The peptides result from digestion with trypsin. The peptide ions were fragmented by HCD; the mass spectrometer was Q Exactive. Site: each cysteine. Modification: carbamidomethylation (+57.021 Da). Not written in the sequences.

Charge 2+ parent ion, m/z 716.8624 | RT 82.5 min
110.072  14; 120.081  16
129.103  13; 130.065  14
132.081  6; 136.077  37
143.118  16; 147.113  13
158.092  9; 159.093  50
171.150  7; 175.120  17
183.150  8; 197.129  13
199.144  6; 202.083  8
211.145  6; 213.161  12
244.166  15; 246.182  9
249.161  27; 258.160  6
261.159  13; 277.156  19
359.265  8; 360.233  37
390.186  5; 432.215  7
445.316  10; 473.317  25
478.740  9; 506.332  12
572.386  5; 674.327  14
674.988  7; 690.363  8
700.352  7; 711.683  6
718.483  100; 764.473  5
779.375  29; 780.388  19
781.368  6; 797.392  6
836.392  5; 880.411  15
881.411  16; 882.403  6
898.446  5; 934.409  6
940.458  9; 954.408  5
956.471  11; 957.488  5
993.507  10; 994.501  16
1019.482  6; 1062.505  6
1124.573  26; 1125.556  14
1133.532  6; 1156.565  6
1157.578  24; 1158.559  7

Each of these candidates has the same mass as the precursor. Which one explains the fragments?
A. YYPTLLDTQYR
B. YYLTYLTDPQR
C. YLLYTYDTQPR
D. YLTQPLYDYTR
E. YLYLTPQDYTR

(E)

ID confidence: 0.99
Ion assignments: 136.077 (Y immonium); 158.092 (y1-NH3); 175.120 (y1); 249.161 (a2); 258.160 (y2-H2O); 277.156 (b2); 390.186 (y6(2+)); 779.375 (y6); 880.411 (y7); 881.411 (y7 13C); 993.507 (y8); 994.501 (b8); 1156.565 (y9); 1157.578 (b9)